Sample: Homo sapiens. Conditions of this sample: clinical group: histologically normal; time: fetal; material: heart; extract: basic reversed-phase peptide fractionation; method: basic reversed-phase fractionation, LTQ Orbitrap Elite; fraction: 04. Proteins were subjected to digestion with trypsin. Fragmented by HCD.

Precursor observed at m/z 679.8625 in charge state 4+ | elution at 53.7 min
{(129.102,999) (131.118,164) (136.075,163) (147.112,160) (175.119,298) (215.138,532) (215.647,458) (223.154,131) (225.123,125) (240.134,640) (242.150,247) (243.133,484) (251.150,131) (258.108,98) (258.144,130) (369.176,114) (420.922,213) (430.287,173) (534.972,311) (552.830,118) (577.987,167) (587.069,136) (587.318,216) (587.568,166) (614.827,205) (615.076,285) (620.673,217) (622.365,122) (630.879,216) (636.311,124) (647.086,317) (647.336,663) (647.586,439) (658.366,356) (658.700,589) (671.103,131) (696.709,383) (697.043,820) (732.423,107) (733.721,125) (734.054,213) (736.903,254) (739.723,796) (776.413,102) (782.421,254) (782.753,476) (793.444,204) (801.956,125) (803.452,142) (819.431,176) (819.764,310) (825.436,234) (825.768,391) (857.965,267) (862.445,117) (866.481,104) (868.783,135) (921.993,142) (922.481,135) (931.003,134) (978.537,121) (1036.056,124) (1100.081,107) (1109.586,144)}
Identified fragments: 136.08 = imm Y; 175.12 = y1; 215.14 = int LQ(deam)-CO; 215.65 = y3++; 225.12 = b2-NH3; 240.13 = int EK-H2O; 242.15 = b2; 243.13 = int LQ(deam); 258.11 = int QE; 258.14 = int EK; 420.92 = y10+++; 430.29 = y3; 534.97 = y13+++; 552.83 = y9++; 577.99 = y14+++; 587.32 = y19++++; 587.57 = y19++++ isotope; 622.37 = y10-NH3++; 630.88 = y10++; 658.70 = y16+++; 697.04 = y17+++; 736.90 = y12-NH3++; 782.75 = y19+++; 793.44 = y13-NH3++; 801.96 = y13++; 803.45 = y6-H2O; 825.77 = y20+++; 857.97 = y14-NH3++; 866.48 = y14++; 921.99 = y15-H2O++; 922.48 = y15-NH3++; 931.00 = y15++; 978.54 = y16-H2O++; 1036.06 = y17-H2O++; 1109.59 = y18++
Candidate sequences:
#1 LQEKEDLQ(deam)ELNDRLAVYIDRVR | 95%
Matched intensity: 54%; Cleavages seen: 12 of 21; From protein: Prelamin-A/C (LMNA, P02545); Observed mass: 2715.421 Da; Residues whose order the peaks leave open: L1-Q2, L10-D12, L14-D19, R20-V21